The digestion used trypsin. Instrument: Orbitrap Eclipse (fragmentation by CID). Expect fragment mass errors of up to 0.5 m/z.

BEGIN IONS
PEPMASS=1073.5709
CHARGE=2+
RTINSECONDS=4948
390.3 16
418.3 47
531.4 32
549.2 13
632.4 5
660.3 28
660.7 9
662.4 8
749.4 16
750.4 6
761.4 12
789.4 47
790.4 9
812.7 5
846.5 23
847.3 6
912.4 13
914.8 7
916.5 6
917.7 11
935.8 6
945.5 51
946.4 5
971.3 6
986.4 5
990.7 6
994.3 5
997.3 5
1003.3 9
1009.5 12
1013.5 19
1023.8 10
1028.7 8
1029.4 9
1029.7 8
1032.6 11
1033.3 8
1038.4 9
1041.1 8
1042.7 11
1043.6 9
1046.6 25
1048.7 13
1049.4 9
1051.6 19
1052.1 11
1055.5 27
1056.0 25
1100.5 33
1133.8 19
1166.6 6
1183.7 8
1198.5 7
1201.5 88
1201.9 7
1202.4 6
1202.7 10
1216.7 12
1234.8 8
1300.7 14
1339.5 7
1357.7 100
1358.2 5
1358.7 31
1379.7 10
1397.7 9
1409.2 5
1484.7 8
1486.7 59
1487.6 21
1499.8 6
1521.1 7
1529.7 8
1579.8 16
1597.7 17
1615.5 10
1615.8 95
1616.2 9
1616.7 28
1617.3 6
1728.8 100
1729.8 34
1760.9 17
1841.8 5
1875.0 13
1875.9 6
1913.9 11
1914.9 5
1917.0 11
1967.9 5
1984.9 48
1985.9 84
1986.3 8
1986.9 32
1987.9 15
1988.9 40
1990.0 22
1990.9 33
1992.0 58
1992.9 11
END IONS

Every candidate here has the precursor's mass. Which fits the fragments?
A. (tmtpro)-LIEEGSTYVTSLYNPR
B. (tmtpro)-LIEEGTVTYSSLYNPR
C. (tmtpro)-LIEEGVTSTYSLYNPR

C: (tmtpro)-LIEEGVTSTYSLYNPR. b and y ions that find a matching peak: 18 for A, 20 for B and 26 for C.

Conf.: near certain
Fragment assignments:
ion	m/z
y4+	549.2
y5+	662.4
y6+	749.4
y7+	912.4
y8+	1013.5
y9+	1100.5
y10+	1201.5
y11+	1300.7
y12+	1357.7
y13+	1486.7
y14+	1615.8
y15+	1728.8
b1+	418.3
b2+	531.4
b3+	660.3
b4+	789.4
b5+	846.5
b6+	945.5
b7+	1046.6
b9+	1234.8
b10+	1397.7
b11+	1484.7
b13+	1760.9
b14+	1875.0
y10-H2O+	1183.7
y12-H2O+	1339.5
b7-H2O+	1028.7
b9-H2O+	1216.7
b10-H2O+	1379.7
b12-H2O+	1579.8
a1+	390.3
a3+	632.4
a4+	761.4
y14-H2O+ or b12+	1597.7
y6+ 13C	750.4
b4+ 13C	790.4
b6+ 13C	946.4
y13+ 13C	1487.6
y15+ 13C	1729.8
b14+ 13C	1875.9